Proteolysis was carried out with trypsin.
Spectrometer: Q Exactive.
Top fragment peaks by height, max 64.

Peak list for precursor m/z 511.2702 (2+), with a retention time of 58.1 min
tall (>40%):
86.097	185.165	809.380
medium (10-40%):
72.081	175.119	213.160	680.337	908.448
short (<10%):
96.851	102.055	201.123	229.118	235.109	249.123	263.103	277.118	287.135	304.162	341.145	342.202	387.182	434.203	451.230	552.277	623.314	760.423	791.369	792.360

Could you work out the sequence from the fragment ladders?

The neutral mass calculated from the precursor m/z 511.2702 and charge 2+ is 1020.526 Da.

y fragments, read from the C-terminus, starting with one water and one proton (19.018):
y1 175.119: +156.101 = R
y2 304.162: +129.043 = E
y3 451.230: +147.068 = F
y4 552.277: +101.047 = T
y5 623.314: +71.037 = A
y6 680.337: +57.023 = G
y7 809.380: +129.043 = E
y8 908.448: +99.068 = V
Final y -> MH+: 113.09 = L/I

b ladder from the N-terminus, baseline proton = 1.007:
b2 213.160: +212.153 = a gap that fits L/I + V (order open)
b3 342.202: +129.042 = E

Peptide: IVEGATFER | calculated mass: 1020.524 Da. Caveat: nothing in these steps tells L from I.

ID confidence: firm
What each peak is: 72.081: imm(V), 86.097: imm(L/I), 102.055: imm(E), 175.119: y1, 185.165: a2, 201.123: internal VE-CO, 213.160: b2, 229.118: internal VE, 249.123: internal TF, 277.118: internal FE, 287.135: y2-NH3, 304.162: y2, 342.202: b3, 434.203: y3-NH3, 451.230: y3, 552.277: y4, 623.314: y5, 680.337: y6, 791.369: y7-H2O, 792.360: y7-NH3, 809.380: y7, 908.448: y8